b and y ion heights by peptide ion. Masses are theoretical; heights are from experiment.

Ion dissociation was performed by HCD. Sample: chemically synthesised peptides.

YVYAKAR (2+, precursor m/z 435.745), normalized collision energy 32
175.119 17 y1
246.156 5 y2
263.139 13 b2
304.679 14 y5 2+
354.214 6 y6 2+
374.251 12 y3
426.202 1 b3
445.288 26 y4
608.352 100 y5
707.420 14 y6

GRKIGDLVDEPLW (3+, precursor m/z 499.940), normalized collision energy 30
205.097 100 y1
214.130 2 b2
314.182 2 b6 2+
318.181 6 y2
342.225 1 b3
370.724 5 b7 2+
415.234 2 y3
420.259 13 b8 2+
455.309 3 b4
477.772 62 b9 2+
542.293 64 b10 2+
590.820 60 b11 2+
627.357 7 b6
647.362 19 b12 2+
740.441 7 b7
839.510 19 b8
954.537 8 b9
1083.579 14 b10

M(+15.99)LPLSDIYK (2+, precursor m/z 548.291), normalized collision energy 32
147.113 5 y1
261.127 19 b2
310.176 7 y2
358.180 2 b3
418.232 27 y7 2+
423.260 7 y3
538.287 3 y4
625.319 12 y5
738.403 7 y6
835.456 100 y7
948.540 2 y8

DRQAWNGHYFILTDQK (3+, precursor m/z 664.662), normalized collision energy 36
147.113 22 y1
272.135 6 b2
275.171 23 y2
386.180 1 b6 2+
390.198 10 y3
400.194 2 b3
414.691 6 b7 2+
471.231 16 b4
483.220 100 b8 2+
491.246 21 y4
564.752 89 b9 2+
604.330 21 y5
638.286 71 b10 2+
657.310 15 b5
694.828 20 b11 2+
717.414 14 y6
751.370 3 b12 2+
771.353 20 b6
828.375 81 b7
859.408 3 b14 2+
864.483 18 y7
965.434 28 b8
1027.546 11 y8
1128.497 5 b9
1275.565 2 b10

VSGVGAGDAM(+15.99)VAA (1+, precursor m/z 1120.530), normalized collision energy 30
244.129 30 b3
471.256 46 b6
643.305 50 b8
714.342 59 b9
778.340 61 y9
861.377 100 b10
960.445 59 b11

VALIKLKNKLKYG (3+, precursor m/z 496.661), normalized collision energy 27
171.113 31 b2
239.103 6 y2
284.197 7 b3
361.713 4 y6 2+
367.198 4 y3
397.281 1 b4
425.761 1 y7 2+
440.803 2 b8 2+
480.282 4 y4
482.303 3 y8 2+
504.850 2 b9 2+
546.350 24 y9 2+
561.392 1 b10 2+
602.892 35 y10 2+
608.377 2 y5
625.440 4 b11 2+
659.434 100 y11 2+
694.953 81 y12 2+
722.420 4 y6
850.515 2 y7
963.599 4 y8
1091.693 1 y9

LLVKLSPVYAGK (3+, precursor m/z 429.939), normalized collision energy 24
147.113 6 y1
204.134 24 y2
219.621 9 y4 2+
227.175 33 b2
275.171 28 y3
317.682 29 y6 2+
326.244 3 b3
327.731 3 b6 2+
361.198 2 y7 2+
376.257 25 b7 2+
438.235 100 y4
454.339 6 b4
481.787 44 y9 2+
507.323 6 b9 2+
531.321 78 y10 2+
537.303 18 y5
567.423 3 b5
587.863 52 y11 2+
634.356 32 y6
654.455 38 b6
721.388 29 y7
751.508 2 b7
834.472 55 y8
850.576 12 b8
962.567 7 y9

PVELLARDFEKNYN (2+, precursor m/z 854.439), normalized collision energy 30
133.061 10 y1
197.128 49 b2
296.124 21 y2
326.171 58 b3
410.167 17 y3
439.255 43 b4
538.262 24 y4
552.339 10 b5
585.811 8 b10 2+
623.376 4 b6
649.859 40 b11 2+
667.305 4 y5
706.880 100 b12 2+
756.378 12 y12 2+
779.477 11 b7
788.412 58 b13 2+
805.912 9 y13 2+
894.504 22 b8
1041.573 20 b9
1085.501 6 y8
1156.538 18 y9
1170.615 48 b10
1269.622 11 y10
1298.710 43 b11
1382.706 8 y11
1412.753 11 b12
1511.749 12 y12